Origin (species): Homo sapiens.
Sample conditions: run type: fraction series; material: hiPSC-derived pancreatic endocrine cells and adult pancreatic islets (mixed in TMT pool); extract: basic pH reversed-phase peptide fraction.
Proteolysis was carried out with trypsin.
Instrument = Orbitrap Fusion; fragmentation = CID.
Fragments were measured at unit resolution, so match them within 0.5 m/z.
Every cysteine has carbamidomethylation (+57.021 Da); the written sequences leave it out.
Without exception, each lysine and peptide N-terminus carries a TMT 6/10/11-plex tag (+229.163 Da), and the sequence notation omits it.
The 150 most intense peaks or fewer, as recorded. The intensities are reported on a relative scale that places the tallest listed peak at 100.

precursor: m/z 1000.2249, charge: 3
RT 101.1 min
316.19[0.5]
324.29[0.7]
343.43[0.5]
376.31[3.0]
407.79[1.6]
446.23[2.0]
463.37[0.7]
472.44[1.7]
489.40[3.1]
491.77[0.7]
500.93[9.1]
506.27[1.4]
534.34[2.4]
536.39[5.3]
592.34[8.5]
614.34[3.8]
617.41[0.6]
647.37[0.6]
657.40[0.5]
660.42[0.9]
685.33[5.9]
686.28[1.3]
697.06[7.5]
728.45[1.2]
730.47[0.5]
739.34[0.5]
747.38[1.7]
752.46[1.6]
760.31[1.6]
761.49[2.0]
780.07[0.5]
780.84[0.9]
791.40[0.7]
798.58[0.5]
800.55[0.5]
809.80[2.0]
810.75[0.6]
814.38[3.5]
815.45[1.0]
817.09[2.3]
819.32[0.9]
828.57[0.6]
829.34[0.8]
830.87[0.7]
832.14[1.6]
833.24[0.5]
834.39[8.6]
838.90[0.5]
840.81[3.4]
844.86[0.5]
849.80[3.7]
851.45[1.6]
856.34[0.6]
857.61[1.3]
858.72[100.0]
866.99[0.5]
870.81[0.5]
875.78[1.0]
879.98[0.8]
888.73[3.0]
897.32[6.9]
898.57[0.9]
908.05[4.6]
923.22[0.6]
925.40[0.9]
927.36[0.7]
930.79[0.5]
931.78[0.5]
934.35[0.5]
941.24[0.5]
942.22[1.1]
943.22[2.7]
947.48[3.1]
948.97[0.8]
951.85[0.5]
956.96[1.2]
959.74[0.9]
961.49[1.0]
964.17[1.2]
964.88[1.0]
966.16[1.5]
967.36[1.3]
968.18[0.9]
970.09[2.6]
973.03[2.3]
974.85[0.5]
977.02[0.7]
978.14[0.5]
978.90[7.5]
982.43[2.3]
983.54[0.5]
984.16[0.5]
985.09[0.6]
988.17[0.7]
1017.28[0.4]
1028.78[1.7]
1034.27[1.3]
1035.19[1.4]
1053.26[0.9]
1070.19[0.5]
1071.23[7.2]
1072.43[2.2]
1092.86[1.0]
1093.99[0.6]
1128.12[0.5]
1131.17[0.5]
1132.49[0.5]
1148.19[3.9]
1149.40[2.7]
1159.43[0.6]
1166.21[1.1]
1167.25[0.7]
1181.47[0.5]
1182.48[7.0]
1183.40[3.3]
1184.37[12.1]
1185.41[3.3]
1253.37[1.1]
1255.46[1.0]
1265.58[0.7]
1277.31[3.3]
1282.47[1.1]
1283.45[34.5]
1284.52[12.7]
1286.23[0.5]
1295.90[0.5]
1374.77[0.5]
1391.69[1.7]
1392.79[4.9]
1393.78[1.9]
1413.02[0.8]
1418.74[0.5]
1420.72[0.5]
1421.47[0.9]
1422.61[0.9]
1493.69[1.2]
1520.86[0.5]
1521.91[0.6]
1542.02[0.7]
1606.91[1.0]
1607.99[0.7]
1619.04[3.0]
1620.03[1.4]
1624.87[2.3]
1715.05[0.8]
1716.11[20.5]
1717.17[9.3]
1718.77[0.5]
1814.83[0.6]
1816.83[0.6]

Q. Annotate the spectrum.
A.
  858.72 y14^2
  1283.45 b11
  1716.11 y14
  1284.52 b11 iso1
  1717.17 y14 iso1
  500.93 b8^2
  592.34 y9^2
  697.06 y11^2
  1182.48 y9
  685.33 b5
  1392.79 y11
  908.05 y15^2
  814.38 b6
  1277.31 y23^2
  1183.40 y9 iso1
  1619.04 y13
  943.22 b7
  982.43 b8-H2O
  446.23 b2
  761.49 y12^2
  1393.78 y11 iso1
  1620.03 y13 iso1
  686.28 b5 iso1
  815.45 b6 iso1
  983.54 b8-H2O iso1

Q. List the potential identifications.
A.
1. SEPAAEEGALVPPEPIPGTAQPVKR	0.99